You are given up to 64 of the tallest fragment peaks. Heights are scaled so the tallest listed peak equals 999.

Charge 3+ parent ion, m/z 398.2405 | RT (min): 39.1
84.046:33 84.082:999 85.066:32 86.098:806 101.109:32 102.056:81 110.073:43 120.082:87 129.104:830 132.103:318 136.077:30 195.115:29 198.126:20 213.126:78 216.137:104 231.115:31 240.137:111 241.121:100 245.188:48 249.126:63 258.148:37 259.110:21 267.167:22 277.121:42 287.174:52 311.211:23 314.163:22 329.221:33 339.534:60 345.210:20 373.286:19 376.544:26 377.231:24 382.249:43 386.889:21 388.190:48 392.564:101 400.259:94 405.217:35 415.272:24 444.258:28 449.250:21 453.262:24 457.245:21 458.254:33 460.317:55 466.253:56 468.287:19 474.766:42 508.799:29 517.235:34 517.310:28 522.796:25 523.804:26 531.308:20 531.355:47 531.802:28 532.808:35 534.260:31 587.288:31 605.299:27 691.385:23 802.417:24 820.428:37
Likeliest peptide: KEFEKASKIL
Confidence: 0.99
Alternative assignments: -
Modifications: none; Matched intensity: 70%; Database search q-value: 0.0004; Source protein: Telomeric repeat-binding factor 2 (TERF2, Q15554); Residues: 211-220; Neutral mass: 1191.700 Da; Stretches of unproven order: none
What each peak is: y1+ 132.103, y2+ 245.188, y3+ 373.286, y4+ 460.317, y5+ 531.355, y8++ 468.287, y9++ 532.808, b2+ 258.148, b3+ 405.217, b4+ 534.260, b7+ 820.428, b8++ 474.766, b9++ 531.308, y9-H2O++ 523.804, b2-H2O+ 240.137, b2-NH3+ 241.121, b3-NH3+ 388.190, b4-NH3+ 517.235, b7-H2O+ 802.417, b8-NH3++ 466.253, b9-NH3++ 522.796, a1+ 101.109, prec-NH3+++ 392.564, internal SK-H2O 198.126, internal SK 216.137, internal EF-CO 249.126, internal EF-H2O 259.110, internal EF 277.121, internal KAS 287.174, internal SKI-H2O 311.211, internal SKI 329.221, internal ASKI 400.259, internal KASK 415.272, E-H2O immonium 84.046, K-NH3 immonium 84.082, L/I immonium 86.098, E immonium 102.056, F immonium 120.082

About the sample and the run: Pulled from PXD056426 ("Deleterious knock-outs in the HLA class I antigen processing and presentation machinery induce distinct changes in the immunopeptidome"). Organism(s): Homo sapiens. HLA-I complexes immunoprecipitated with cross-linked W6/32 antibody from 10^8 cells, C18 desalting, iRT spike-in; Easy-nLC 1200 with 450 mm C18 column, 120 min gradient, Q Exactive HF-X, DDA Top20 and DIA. Experimental condition: strain: HAP1; material: cultured cells; extract: HLA class I immunopeptides (W6/32 immunoprecipitation). Digestion enzyme: none used. These are HCD spectra.